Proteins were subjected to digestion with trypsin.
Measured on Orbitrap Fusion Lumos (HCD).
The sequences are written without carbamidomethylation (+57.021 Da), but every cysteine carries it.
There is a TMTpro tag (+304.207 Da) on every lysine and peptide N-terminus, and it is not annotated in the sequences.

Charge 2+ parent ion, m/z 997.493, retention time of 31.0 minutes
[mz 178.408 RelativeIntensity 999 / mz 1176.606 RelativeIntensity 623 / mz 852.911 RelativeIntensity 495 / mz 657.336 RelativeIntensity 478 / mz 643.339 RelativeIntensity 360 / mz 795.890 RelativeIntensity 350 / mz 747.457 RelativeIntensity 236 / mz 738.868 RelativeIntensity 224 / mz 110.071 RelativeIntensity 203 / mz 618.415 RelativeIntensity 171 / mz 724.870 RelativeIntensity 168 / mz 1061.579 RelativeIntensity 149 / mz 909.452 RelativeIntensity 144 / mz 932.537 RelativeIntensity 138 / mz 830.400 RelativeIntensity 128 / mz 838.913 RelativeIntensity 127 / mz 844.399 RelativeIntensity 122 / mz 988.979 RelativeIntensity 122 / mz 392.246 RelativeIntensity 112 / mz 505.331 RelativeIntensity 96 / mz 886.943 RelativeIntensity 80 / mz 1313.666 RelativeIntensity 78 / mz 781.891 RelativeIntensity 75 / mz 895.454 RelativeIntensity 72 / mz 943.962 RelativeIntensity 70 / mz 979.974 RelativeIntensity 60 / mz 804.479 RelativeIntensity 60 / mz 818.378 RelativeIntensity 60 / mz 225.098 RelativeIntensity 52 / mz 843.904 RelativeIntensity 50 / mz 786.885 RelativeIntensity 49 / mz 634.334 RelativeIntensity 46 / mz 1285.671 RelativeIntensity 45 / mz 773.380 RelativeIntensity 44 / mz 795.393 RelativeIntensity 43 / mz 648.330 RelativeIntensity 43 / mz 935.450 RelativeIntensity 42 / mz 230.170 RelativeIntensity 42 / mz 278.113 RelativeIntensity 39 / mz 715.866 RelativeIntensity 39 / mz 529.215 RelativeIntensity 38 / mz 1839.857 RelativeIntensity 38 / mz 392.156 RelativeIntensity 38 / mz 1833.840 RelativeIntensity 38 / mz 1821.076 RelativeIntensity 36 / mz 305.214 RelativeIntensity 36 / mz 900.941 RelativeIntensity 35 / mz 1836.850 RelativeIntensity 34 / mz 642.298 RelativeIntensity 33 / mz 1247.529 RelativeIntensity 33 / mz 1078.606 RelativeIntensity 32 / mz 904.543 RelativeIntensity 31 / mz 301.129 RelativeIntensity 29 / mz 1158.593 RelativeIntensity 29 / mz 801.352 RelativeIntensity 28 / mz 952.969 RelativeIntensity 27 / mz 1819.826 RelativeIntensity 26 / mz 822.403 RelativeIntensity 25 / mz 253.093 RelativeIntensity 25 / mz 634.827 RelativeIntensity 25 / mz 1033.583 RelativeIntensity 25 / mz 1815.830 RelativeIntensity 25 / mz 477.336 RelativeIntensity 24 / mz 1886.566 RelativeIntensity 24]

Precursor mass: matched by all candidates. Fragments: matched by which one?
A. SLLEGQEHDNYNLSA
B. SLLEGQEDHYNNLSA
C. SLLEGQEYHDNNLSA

Answer B: SLLEGQEDHYNNLSA. Tally of matched b and y ions: 14 for A, 17 for B and 13 for C.

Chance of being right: 99%
Fragment matches:
b8: 1176.61
b12²⁺: 852.91
b9²⁺: 657.34
b11²⁺: 795.89
b4: 747.46
b10²⁺: 738.87
immonium H: 110.07
b3: 618.42
b7: 1061.58
b13²⁺: 909.45
b6: 932.54
b12-NH3²⁺: 844.40
parent-NH3²⁺: 988.98
b1: 392.25
b2: 505.33
b9: 1313.67
b14-H2O²⁺: 943.96
b5: 804.48
y7: 818.38
internal DH-CO: 225.10
b12-H2O²⁺: 843.90
b11-H2O²⁺: 786.89
a9: 1285.67
b9-H2O²⁺: 648.33
internal YN: 278.11
internal HYNN: 529.22
internal YNN: 392.16
cleaved tag: 305.21
b13-NH3²⁺: 900.94
y11: 1247.53
a6: 904.54
internal HY: 301.13
b8-H2O: 1158.59
y7-NH3: 801.35
b14²⁺: 952.97
internal DH: 253.09
a7: 1033.58
a2: 477.34